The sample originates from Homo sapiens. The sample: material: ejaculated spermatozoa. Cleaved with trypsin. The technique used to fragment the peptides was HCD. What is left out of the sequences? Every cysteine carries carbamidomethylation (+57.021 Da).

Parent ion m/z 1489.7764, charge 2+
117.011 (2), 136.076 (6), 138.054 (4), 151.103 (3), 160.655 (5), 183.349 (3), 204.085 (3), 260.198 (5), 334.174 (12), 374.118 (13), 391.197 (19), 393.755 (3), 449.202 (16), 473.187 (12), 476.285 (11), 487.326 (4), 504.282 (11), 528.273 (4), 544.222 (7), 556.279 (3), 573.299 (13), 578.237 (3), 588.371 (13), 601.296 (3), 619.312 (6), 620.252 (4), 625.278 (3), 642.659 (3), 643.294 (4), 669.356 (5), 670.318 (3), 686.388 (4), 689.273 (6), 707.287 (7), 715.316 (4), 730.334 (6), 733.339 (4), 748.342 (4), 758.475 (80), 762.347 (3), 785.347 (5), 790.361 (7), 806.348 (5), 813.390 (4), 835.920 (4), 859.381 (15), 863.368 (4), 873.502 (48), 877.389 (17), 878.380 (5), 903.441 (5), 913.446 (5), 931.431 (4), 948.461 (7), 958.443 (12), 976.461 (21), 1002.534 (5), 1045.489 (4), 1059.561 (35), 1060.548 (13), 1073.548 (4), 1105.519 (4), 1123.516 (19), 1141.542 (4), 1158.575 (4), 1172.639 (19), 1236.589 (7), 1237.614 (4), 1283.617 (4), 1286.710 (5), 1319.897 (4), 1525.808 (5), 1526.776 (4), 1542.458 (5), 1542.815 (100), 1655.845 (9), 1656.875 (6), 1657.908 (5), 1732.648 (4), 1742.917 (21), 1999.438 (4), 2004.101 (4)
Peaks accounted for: 260.198 (y2+ +IK); 487.326 (y4+ +NL); 588.371 (y5+ +T); 758.475 (y7+ +GI); 873.502 (y8+ +N[+0.9840]); 1002.534 (y9+ +E); 1059.561 (y10+ +G); 1172.639 (y11+ +L); 1542.815 (y14+ +PCI); 1742.917 (y16+ +SI); 334.174 (b3+ +GLY); 391.197 (b4+ +G); 504.282 (b5+ +I); 619.312 (b6+ +D); 748.342 (b7+ +E); 877.389 (b8+ +E); 976.461 (b9+ +V); 1123.516 (b10+ +F); 1525.808 (y14-NH3+); 601.296 (b6-H2O+); 730.334 (b7-H2O+); 859.381 (b8-H2O+); 958.443 (b9-H2O+); 1105.519 (b10-H2O+); 476.285 (a5+); 948.461 (a9+); 374.118 (DEE internal); 449.202 (YGID internal); 473.187 (DEEV internal); 670.318 (PCILGE internal); 136.076 (immonium Y)
Hits:
#1 GLYGIDEEVFLSIPCILGEN[+0.9840]GITNLIK	0.99
Calculated monoisotopic mass: 2977.5358 Da | Error: +0.8 ppm | Bond coverage: 18 of 26 | Source protein: L-lactate dehydrogenase A-like 6B (LDHAL6B, Q9BYZ2) | Organism: Homo sapiens | Neutral mass: 2977.538 Da